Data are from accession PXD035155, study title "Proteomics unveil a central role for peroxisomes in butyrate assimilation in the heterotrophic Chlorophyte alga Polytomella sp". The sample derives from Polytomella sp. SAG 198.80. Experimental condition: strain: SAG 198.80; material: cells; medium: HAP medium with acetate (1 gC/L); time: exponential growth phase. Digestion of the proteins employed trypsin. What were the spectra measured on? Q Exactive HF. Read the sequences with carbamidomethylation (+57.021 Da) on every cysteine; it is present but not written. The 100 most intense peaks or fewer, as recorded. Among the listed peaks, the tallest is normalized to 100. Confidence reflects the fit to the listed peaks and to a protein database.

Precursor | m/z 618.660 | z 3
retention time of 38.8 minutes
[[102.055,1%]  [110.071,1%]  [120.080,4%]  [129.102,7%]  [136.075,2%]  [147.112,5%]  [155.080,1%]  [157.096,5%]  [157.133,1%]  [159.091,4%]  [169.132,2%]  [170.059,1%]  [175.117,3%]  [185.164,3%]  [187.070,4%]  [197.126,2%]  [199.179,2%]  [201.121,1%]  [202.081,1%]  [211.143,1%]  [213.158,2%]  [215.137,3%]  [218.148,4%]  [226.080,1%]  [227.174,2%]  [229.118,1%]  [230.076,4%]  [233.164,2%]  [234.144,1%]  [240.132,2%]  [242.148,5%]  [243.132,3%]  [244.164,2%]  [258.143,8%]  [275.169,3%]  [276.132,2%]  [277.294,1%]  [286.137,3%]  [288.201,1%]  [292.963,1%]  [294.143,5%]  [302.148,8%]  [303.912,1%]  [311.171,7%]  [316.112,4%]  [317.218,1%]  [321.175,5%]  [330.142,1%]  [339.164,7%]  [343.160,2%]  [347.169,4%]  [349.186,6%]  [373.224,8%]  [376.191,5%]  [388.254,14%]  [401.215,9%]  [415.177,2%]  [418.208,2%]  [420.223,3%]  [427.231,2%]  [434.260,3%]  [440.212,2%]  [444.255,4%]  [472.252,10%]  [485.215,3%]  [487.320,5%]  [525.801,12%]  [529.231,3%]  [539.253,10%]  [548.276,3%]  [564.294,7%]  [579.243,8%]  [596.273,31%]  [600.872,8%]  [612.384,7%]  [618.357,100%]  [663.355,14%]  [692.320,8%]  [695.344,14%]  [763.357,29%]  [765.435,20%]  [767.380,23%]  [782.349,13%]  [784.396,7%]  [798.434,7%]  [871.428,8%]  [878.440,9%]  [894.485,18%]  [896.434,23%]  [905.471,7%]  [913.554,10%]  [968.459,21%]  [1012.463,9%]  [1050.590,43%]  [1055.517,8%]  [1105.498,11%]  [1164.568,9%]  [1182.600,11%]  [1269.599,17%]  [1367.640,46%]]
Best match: VGEELFEHAQNLVLQK
Assignment confidence: 99%
Also possible: none close
Chemical formula: C83H132N22O26
Bonds covered: 9 of 15
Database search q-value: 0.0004
Source protein: DNA-directed RNA polymerase subunit (PPAR00522_LOCUS10143, A0A6U0VHR6)
Protein positions: 398-413
Measured neutral mass: 1852.958 Da
Peak identities: y1 at 147.112, y2 at 275.169, y3 at 388.254, y4 at 487.320, y4^2 at 244.164, y9 at 1050.590, y9^2 at 525.801, b2 at 157.096, b3 at 286.137, b4 at 415.177, b9 at 1012.463, b12 at 1367.640, a2 at 129.102, a3 at 258.143, int GEE at 316.112, imm. E at 102.055, imm. H at 110.071, imm. F at 120.080